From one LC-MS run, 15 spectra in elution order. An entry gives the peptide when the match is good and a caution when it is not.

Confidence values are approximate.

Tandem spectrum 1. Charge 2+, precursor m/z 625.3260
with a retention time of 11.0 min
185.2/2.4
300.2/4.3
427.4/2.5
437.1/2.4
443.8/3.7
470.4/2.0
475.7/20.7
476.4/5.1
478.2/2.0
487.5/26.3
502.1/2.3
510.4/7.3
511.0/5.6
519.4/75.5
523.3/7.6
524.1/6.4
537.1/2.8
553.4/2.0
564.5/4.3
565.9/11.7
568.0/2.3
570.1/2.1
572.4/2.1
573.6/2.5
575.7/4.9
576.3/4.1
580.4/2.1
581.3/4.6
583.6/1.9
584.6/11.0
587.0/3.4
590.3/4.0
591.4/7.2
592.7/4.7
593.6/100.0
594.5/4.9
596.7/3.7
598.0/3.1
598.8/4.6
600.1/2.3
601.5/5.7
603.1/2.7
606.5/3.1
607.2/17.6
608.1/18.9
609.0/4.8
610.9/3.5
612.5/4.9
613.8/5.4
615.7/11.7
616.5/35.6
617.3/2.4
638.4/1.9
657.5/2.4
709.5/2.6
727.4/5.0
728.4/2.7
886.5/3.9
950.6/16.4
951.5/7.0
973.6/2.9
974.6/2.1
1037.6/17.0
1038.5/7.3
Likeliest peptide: VISPSKDGATM[Oxidation]K, probability 80%
Ions assigned:
185.2	a2
300.2	b3
475.7	y9 2+
519.4	y10 2+
523.3	y5
612.5	b6
616.5	precursor-H2O 2+
709.5	b7-H2O
727.4	b7
728.4	b7 13C
950.6	y9
951.5	y9 13C
1037.6	y10
1038.5	y10 13C

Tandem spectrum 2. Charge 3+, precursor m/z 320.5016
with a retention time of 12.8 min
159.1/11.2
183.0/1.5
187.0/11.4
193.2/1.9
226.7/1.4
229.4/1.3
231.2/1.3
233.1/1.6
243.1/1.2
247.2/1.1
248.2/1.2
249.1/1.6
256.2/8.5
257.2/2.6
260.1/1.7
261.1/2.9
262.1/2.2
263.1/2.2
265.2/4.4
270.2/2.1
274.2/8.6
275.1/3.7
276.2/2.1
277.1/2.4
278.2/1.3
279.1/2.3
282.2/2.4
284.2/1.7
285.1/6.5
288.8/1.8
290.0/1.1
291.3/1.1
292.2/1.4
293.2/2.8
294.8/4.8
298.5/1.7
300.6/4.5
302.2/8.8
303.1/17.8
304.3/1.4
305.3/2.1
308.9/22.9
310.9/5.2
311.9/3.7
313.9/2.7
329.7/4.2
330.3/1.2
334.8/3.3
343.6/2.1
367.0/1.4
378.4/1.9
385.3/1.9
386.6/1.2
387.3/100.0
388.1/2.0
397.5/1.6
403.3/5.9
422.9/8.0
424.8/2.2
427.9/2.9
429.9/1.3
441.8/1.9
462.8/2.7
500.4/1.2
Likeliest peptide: DADRVEVR, probability 90%
Modifications: none
Molecular formula: C38H66N14O15
Matched intensity: 47%
Order taken from the database: D1-A2, R4-V5, V7-R8
Ions assigned:
159.1	a2
187.0	b2
256.2	y2-H2O
274.2	y2
302.2	b3
387.3	y6 2+
403.3	y3

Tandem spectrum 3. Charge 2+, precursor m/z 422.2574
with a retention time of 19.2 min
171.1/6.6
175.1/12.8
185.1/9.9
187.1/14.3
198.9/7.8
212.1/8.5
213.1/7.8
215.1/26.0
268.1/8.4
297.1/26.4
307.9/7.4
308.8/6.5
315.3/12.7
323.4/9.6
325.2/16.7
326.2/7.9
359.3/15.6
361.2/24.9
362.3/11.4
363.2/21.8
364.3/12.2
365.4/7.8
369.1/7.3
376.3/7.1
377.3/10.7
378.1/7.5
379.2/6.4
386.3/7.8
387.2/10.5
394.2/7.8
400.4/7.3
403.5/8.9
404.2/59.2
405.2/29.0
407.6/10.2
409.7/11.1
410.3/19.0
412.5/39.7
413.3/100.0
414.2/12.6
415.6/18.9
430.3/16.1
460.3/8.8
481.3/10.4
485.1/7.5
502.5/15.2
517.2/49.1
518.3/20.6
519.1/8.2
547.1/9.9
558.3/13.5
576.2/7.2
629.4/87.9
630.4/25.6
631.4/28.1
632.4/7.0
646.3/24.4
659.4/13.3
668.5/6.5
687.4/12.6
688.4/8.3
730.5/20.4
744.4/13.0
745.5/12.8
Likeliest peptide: ITAQAIAR, probability 80%
Ions assigned:
175.1	y1
187.1	a2
215.1	b2
268.1	b3-H2O
315.3	y6 2+
359.3	y3
386.3	a4
413.3	precursor-H2O 2+
430.3	y4
558.3	y5
629.4	y6
630.4	y6 13C
730.5	y7

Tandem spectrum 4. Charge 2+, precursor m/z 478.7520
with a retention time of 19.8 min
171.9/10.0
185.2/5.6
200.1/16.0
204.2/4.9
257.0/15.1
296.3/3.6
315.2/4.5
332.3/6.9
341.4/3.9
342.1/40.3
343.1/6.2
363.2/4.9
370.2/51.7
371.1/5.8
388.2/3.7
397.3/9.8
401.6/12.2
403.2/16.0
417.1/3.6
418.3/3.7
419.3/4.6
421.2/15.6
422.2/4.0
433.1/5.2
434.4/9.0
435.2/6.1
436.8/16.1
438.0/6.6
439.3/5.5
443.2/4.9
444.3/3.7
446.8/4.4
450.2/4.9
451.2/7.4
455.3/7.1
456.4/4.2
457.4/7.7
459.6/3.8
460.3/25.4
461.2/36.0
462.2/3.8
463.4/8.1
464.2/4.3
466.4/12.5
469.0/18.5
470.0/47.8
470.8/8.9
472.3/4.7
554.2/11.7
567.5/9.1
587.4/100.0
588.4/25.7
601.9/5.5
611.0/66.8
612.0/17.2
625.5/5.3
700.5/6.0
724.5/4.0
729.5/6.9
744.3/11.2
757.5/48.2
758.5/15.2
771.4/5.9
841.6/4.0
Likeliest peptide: unidentified

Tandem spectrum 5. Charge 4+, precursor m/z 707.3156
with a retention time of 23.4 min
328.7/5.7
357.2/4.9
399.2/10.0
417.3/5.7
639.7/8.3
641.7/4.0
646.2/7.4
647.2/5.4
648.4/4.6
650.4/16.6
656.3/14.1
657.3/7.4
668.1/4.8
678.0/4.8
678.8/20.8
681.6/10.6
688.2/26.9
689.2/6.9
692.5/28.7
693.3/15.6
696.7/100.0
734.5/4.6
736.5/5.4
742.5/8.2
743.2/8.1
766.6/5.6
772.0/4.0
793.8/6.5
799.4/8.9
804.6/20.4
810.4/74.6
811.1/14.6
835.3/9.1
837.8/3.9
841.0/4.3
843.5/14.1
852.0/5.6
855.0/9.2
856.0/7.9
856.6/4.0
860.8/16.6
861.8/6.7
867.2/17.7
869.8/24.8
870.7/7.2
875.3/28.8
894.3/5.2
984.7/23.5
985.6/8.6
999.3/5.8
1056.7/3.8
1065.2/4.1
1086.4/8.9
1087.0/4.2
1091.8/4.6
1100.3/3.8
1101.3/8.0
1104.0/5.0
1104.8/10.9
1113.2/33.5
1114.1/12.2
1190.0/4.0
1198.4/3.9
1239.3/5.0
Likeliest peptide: unidentified

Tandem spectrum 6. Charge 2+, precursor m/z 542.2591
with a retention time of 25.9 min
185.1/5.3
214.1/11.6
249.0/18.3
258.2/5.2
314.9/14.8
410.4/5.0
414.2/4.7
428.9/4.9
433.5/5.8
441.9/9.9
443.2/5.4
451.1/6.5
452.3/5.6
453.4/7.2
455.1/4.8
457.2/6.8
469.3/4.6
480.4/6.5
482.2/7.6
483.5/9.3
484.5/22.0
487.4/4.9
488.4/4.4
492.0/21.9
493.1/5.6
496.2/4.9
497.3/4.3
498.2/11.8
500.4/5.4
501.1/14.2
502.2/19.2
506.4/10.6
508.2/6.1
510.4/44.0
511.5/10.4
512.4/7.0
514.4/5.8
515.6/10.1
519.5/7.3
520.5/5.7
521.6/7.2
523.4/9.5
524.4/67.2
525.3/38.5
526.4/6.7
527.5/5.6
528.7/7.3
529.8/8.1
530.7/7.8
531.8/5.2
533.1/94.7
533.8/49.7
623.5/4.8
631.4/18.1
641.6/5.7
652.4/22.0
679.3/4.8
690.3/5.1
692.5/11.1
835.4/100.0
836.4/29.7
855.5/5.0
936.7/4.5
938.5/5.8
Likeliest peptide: TM[Oxidation]GFENLQK, probability 35%
Ions assigned:
249.0	b2
258.2	y2-NH3
492.0	y8 2+
502.2	y4
533.1	precursor-H2O 2+
631.4	y5
679.3	b6-NH3
835.4	y7
836.4	y7 13C

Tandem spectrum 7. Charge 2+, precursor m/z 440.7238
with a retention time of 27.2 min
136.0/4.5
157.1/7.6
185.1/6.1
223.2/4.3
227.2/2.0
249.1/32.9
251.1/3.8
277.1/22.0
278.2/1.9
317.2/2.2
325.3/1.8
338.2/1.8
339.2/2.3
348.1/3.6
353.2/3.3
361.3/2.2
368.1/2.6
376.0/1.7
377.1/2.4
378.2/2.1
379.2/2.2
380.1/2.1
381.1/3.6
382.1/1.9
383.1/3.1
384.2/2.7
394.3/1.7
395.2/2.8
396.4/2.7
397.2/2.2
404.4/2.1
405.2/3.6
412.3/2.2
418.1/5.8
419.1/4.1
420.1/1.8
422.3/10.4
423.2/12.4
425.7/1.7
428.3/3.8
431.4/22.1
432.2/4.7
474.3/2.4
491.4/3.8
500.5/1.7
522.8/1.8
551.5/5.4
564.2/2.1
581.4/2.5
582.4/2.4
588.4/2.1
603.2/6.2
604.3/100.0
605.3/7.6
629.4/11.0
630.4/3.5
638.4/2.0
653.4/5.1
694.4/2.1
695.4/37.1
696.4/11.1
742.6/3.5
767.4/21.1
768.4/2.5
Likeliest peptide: not identified

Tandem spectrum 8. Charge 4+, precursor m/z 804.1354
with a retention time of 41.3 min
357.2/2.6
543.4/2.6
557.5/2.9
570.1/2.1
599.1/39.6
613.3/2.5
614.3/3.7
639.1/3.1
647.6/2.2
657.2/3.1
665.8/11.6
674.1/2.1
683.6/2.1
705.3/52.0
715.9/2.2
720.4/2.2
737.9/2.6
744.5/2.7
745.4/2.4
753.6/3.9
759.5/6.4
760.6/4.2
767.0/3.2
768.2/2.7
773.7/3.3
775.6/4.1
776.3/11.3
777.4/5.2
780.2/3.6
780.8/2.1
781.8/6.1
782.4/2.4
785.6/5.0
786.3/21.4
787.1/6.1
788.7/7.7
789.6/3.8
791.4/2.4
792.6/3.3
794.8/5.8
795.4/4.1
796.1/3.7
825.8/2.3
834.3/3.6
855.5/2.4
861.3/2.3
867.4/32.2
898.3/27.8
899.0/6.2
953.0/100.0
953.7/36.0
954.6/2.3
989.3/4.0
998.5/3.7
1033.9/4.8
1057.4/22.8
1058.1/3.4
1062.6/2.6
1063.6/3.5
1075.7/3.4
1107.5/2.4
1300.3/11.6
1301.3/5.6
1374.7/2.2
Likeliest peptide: unidentified

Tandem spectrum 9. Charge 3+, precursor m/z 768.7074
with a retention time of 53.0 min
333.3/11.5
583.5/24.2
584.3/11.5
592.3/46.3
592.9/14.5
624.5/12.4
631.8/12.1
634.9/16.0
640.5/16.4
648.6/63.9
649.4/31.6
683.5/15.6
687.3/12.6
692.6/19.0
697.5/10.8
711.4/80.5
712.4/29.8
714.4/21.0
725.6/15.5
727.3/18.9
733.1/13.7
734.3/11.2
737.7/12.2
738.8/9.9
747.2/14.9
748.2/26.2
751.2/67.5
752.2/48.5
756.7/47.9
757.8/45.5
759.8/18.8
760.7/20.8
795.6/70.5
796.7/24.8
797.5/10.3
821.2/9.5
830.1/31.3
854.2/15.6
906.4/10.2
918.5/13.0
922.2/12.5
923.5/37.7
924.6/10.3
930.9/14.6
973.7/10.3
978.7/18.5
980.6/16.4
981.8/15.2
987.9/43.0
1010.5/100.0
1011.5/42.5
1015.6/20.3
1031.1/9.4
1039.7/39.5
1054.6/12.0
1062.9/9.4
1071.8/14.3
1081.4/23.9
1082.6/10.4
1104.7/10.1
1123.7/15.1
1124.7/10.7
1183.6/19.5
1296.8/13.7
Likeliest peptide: no peptide assigned

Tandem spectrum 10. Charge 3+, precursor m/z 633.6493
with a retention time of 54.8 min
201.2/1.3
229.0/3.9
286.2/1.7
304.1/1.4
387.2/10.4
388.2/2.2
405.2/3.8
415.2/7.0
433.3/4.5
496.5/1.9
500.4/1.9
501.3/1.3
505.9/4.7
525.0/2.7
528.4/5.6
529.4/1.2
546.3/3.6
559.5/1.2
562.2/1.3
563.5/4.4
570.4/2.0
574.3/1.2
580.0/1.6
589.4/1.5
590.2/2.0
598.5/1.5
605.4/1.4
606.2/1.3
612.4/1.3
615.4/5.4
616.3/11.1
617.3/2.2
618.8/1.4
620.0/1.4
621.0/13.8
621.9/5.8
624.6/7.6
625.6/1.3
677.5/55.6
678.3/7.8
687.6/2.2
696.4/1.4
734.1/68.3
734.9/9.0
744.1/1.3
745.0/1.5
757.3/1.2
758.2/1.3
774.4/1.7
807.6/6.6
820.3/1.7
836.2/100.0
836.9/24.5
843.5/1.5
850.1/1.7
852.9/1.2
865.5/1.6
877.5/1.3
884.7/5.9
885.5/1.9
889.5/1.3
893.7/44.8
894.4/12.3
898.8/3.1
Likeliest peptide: IDGFILDDSGKEIGYEK, probability 95%
Modifications: none
Molecular formula: C85H131N19O30
Matched intensity: 67%
Order taken from the database: S9-K17
Ions assigned:
229.0	b2
405.2	a4
415.2	b4-H2O
433.3	b4
505.9	y9 2+
528.4	b5-H2O
529.4	b5-H2O 13C
546.3	b5
563.5	y10 2+
621.0	y11 2+
677.5	y12 2+
734.1	y13 2+
807.6	y14 2+
836.2	y15 2+
893.7	y16 2+

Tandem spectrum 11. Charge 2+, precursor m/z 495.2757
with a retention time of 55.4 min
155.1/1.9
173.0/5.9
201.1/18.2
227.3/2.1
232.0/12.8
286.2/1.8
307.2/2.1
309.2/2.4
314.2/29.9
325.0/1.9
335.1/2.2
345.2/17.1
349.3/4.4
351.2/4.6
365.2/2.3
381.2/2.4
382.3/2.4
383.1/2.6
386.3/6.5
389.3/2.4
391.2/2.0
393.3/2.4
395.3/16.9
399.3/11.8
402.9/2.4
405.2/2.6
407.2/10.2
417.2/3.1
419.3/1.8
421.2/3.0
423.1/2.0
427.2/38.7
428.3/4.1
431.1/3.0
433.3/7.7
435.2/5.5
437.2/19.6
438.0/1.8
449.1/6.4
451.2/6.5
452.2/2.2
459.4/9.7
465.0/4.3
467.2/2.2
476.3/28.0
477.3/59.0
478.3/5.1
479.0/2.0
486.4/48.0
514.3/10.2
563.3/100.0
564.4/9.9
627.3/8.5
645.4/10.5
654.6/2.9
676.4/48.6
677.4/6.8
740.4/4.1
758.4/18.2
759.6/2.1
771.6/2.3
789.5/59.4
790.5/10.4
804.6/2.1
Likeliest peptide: AELLSMLGR, probability 99%
Modifications: none
Molecular formula: C42H76N12O13S
Matched intensity: 70%
Order taken from the database: A1-E2, G8-R9
Ions assigned:
173.0	a2
201.1	b2
232.0	y2
286.2	a3
314.2	b3
345.2	y3
395.3	y7 2+
427.2	b4
428.3	b4 13C
476.3	y4
486.4	precursor-H2O 2+
514.3	b5
563.3	y5
564.4	y5 13C
627.3	b6-H2O
645.4	b6
676.4	y6
677.4	y6 13C
740.4	b7-H2O
758.4	b7
759.6	b7 13C
771.6	y7-H2O
789.5	y7
790.5	y7 13C

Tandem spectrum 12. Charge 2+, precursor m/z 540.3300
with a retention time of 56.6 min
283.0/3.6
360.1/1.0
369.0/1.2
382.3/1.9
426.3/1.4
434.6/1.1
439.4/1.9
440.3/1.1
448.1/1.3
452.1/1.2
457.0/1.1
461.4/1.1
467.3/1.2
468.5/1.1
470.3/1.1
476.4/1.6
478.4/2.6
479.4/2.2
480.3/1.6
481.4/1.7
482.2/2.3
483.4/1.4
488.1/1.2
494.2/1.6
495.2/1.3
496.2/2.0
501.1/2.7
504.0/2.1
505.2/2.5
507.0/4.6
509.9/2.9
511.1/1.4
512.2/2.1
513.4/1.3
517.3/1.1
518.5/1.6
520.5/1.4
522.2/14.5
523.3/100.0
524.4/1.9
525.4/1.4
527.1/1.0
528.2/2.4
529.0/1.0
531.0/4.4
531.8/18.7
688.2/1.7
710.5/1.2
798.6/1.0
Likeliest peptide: unassigned

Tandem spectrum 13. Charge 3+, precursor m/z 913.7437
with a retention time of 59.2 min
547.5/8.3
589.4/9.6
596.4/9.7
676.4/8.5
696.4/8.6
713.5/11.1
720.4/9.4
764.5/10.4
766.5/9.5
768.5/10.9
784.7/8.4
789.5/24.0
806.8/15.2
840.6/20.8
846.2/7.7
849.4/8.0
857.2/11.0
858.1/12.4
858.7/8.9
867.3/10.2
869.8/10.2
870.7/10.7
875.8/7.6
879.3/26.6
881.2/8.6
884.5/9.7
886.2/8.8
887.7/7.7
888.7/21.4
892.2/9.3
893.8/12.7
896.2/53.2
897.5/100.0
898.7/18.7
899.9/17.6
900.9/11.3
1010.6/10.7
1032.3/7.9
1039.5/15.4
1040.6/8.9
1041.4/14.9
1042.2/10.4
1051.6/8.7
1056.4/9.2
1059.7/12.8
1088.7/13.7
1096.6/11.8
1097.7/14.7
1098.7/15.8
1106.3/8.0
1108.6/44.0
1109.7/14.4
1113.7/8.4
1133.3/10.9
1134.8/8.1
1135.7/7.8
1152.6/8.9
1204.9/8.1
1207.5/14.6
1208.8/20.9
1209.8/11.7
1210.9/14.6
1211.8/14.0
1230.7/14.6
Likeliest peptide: no peptide assigned

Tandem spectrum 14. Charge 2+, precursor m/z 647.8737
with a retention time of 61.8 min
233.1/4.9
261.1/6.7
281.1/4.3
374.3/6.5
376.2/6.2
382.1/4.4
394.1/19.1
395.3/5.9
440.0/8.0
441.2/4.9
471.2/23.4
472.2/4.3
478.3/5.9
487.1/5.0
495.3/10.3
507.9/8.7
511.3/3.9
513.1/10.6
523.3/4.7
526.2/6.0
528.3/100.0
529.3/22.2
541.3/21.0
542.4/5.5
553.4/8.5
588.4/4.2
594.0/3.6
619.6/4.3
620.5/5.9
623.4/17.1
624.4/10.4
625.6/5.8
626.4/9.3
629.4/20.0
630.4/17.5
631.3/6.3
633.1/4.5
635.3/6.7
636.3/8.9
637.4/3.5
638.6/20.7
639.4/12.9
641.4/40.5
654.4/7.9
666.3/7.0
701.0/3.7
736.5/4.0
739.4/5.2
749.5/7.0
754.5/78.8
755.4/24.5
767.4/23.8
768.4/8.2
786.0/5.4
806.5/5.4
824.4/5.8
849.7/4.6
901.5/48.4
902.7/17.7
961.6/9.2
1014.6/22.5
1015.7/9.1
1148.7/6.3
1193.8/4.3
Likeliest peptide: unidentified

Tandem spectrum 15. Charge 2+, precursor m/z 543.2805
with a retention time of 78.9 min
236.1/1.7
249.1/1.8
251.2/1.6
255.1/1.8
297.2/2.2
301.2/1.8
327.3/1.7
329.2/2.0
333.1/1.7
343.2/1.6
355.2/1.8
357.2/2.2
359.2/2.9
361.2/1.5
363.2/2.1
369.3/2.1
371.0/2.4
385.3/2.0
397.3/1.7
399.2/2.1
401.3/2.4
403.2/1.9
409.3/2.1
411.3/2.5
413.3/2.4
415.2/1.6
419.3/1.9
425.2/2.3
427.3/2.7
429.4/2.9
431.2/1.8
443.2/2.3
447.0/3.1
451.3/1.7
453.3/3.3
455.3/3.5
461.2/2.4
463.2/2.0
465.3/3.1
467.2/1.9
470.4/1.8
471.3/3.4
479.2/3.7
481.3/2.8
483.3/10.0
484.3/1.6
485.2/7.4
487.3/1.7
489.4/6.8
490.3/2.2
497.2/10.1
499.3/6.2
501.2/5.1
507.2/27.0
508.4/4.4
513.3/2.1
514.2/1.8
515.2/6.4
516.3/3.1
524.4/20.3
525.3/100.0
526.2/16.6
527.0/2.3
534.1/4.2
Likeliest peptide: unknown

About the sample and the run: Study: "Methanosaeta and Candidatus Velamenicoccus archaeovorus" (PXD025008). Metaproteomics of a methanogenic limonene-degrading enrichment culture containing Methanosaeta and the Omnitrophica (OP3) epibiont Candidatus Velamenicoccus archaeovorus, to study its predatory metabolism. Two replicate cultures were split by differential centrifugation into three cell fractions (10kS cells, 100S aggregates, 100S cells), each separated by SDS-PAGE into 10 gel slices. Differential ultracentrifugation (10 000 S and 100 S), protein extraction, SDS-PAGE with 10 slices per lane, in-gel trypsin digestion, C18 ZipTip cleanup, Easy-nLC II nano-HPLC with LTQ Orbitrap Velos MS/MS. Sample conditions: run type: fraction series; organism: Methanosaeta and Candidatus Velamenicoccus archaeovorus (enrichment culture); material: cells; medium: methanogenic medium with limonene as carbon source; fraction: gel slice 02. The protease used was trypsin. Mass spectrometer: LTQ Orbitrap Velos. Fragmentation method: CID. Fragment masses are of low resolution, good to about 0.5 m/z.